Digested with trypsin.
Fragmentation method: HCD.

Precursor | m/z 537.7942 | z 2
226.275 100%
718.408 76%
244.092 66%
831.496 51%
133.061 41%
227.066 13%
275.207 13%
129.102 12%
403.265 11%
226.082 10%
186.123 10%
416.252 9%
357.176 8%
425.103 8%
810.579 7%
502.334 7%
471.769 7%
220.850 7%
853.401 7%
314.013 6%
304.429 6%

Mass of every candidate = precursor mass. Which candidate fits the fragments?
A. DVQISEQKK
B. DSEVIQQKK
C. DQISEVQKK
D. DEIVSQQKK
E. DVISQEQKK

C - DQISEVQKK. Tally of matched b and y ions: 2 for A, 2 for B, 8 for C, 2 for D and 2 for E.

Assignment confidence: confident, 99%
Peak annotations: y1-H2O = 129.102, b2-H2O = 226.082, b2-NH3 = 227.066, b2 = 244.092, y2 = 275.207, b3 = 357.176, y3 = 403.265, y7^2+ = 416.252, y8-NH3^2+ = 471.769, y4 = 502.334, y6 = 718.408, y7 = 831.496